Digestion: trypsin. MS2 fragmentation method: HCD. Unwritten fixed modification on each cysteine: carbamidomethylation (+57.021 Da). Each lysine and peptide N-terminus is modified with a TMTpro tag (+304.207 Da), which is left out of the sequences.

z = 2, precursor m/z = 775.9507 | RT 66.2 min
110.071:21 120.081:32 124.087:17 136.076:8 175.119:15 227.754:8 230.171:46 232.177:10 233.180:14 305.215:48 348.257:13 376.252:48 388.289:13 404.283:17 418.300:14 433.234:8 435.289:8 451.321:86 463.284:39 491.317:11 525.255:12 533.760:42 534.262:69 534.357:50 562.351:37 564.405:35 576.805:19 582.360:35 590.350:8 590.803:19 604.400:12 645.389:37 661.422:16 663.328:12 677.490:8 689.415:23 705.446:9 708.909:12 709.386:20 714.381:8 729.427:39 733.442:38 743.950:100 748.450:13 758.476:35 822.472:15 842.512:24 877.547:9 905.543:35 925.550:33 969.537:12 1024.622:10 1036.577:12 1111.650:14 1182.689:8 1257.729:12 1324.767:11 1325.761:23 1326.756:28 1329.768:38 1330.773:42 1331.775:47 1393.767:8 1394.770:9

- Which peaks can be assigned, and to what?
  451.32 [y1] | 582.36 [y2] | 729.43 [y3] | 842.51 [y4] | 376.25 [b1] | 463.28 [b2] | 562.35 [b3] | 709.39 [b4] | 822.47 [b5] | 969.54 [b6] | 925.55 [y5-CH4SO] | 1024.62 [y6-CH4SO] | 1111.65 [y7-CH4SO] | 645.39 [b4-CH4SO] | 758.48 [b5-CH4SO] | 905.54 [b6-CH4SO] | 1036.58 [b7-CH4SO] | 348.26 [a1] | 435.29 [a2] | 534.36 [a3] | 743.95 [precursor-CH4SO++] | 120.08 [imm F] | 305.22 [cleaved tag]

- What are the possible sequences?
  1) ASVM[Oxidation]LFMK: 99%

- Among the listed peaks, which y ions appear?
  y1, y2, y3 and y4.

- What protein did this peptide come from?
  Glutaredoxin-3 (GLRX3, O76003), residues 246 to 253.

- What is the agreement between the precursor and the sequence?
  With a calculated m/z of 775.9501, the error comes to +0.7 ppm.

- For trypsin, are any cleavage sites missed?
  None present.